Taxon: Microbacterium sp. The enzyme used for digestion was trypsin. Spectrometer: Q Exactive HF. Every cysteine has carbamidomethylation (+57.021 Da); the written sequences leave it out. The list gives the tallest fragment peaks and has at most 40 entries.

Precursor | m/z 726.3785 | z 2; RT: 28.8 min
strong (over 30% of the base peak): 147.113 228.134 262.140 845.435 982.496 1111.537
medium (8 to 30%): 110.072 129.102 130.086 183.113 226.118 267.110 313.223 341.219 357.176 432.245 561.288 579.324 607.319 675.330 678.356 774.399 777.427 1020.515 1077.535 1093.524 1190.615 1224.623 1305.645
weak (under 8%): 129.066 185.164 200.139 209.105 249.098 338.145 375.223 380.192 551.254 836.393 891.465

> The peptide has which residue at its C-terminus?
K = lysine.

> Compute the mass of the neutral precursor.
From (m/z − 1.00728) × 2 we get 1450.742 Da.

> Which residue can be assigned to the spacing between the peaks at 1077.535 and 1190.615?
The two peaks differ by 113.080; this matches leucine or isoleucine (L/I), residue mass 113.084.

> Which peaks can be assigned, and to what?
[(147.113, "y1"), (262.140, "y2"), (375.223, "y3"), (432.245, "y4"), (561.288, "y5"), (675.330, "y6"), (774.399, "y7"), (845.435, "y8"), (982.496, "y9"), (1111.537, "y10"), (1224.623, "y11"), (129.066, "b2"), (228.134, "b3"), (341.219, "b4"), (607.319, "b6"), (678.356, "b7"), (777.427, "b8"), (891.465, "b9"), (1020.515, "b10"), (1077.535, "b11"), (1190.615, "b12"), (1305.645, "b13"), (129.102, "y1-H2O"), (130.086, "y1-NH3"), (1093.524, "y10-H2O"), (200.139, "a3"), (313.223, "a4"), (579.324, "a6"), (209.105, "int. HA"), (249.098, "int. EH-H2O"), (267.110, "int. EH"), (338.145, "int. EHA"), (380.192, "int. IEH"), (110.072, "imm. H")]

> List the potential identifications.
GAVIEHAVNEGLDK
Est. probability: 0.99

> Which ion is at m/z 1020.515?
m/z: 1020.515 | Ion: b10 | Description: the first 10 residues (GAVIEHAVNE), charge 1+